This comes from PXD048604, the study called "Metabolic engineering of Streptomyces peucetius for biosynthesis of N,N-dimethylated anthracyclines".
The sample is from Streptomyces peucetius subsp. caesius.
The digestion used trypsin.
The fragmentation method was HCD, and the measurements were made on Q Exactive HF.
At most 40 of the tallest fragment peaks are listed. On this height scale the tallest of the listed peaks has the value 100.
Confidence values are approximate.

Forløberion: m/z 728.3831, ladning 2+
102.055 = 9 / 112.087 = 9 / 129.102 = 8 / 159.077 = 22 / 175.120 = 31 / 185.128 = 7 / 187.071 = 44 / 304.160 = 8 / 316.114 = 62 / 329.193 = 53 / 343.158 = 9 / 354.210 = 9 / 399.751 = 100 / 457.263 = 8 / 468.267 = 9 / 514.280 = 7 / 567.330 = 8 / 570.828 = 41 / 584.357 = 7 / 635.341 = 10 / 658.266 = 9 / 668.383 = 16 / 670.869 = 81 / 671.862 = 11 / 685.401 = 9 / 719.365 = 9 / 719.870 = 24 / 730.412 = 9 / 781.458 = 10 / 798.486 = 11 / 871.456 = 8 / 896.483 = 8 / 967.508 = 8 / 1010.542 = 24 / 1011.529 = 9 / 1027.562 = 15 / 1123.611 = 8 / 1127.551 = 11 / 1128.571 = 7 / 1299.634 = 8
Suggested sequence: DAEINDLTVRPGR (99%)
Mods: none; Calculated monoisotopic mass: 1454.7478 Da; Precursor mass error: +2.7 ppm; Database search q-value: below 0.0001; From protein: SDR family oxidoreductase (OGH68_25935, A0ABY6IEG0); Neutral mass: 1454.752 Da; Residues the ladder does not order: V9-R10, P11-G12
Fragment assignments:
| m/z | ion |
|---|---|
| 175.12 | y1 +R |
| 329.19 | y3 +PG |
| 584.36 | y5 +VR |
| 685.40 | y6 +T |
| 798.49 | y7 +L |
| 399.75 | y7(2+) |
| 457.26 | y8(2+) +D |
| 1027.56 | y9 +N |
| 514.28 | y9(2+) |
| 570.83 | y10(2+) +I |
| 635.34 | y11(2+) +E |
| 670.87 | y12(2+) +A |
| 187.07 | b2 +DA |
| 316.11 | b3 +E |
| 658.27 | b6 +IND |
| 1127.55 | b10 |
| 468.27 | y4-NH3 |
| 567.33 | y5-NH3 |
| 668.38 | y6-NH3 |
| 781.46 | y7-NH3 |
| 896.48 | y8-NH3 |
| 1010.54 | y9-NH3 |
| 1123.61 | y10-NH3 |
| 159.08 | a2 |
| 719.37 | p-H2O(2+) |
| 719.87 | p-NH3(2+) |
| 343.16 | internal-IND |
| 102.06 | imm E |
| 112.09 | imm R-NH3 |